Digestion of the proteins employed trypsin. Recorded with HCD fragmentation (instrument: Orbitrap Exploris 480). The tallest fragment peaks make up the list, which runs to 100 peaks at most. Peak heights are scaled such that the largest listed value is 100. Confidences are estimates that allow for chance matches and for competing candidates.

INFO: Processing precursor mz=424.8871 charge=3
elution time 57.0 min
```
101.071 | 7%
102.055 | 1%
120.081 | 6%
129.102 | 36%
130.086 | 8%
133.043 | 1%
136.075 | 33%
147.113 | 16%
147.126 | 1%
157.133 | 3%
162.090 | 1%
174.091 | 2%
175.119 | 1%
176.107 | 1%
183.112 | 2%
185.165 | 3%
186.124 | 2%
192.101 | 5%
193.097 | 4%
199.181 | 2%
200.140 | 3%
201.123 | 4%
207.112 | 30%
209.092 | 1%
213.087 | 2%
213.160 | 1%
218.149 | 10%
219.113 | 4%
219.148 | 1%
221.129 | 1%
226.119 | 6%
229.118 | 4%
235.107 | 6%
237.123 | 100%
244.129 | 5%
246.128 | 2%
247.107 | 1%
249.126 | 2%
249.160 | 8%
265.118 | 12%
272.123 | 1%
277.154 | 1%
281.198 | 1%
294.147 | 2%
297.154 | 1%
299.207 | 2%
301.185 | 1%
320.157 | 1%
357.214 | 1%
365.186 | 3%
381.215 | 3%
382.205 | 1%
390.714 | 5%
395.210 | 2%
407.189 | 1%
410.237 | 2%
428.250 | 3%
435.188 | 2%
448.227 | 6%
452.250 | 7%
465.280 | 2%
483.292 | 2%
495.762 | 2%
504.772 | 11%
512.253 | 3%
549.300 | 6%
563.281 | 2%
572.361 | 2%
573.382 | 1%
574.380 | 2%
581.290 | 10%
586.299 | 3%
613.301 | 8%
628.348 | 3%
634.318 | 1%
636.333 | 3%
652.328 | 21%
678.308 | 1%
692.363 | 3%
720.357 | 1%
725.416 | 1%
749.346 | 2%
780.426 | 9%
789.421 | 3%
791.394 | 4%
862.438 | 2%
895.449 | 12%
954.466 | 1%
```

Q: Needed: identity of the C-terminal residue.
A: K (lysine).

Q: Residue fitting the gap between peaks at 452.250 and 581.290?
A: The gap equals 129.040 and corresponds to glutamate (E), which has a residue mass of 129.043.

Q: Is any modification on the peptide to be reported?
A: No modification to report.

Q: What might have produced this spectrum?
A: TYLDKAEAYAK [high, 99%]

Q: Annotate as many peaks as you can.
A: 237.123 = a2 | 129.102 = y1-H2O | 136.075 = Imm-Y | 207.112 = internal AY-CO | 652.328 = y6 | 147.113 = y1 | 895.449 = y8 | 265.118 = b2 | 504.772 = y9++ | 218.149 = y2 | 581.290 = y5 | 780.426 = y7 | 130.086 = y1-NH3 | 249.160 = internal YL-CO | 452.250 = y4 | 235.107 = internal AY | 448.227 = y8++ | 390.714 = y7++ | 244.129 = internal DK | 229.118 = internal LD | 201.123 = y2-NH3 | 381.215 = y3 | 692.363 = b6 | 428.250 = internal LDKA | 586.299 = y10++ | 200.140 = y2-H2O | 563.281 = y5-H2O | 495.762 = y9-H2O++ | 435.188 = internal AEAY | 247.107 = b2-H2O | 382.205 = y7-NH3++ | 357.214 = internal LDK | 102.055 = Imm-E | 272.123 = internal AEA | 634.318 = y6-H2O | 277.154 = internal YL

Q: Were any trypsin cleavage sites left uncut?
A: 1 found, after K5.

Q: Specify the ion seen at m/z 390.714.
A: That's y7++ at m/z 390.714, in other words the last 7 residues (KAEAYAK), charge 2+.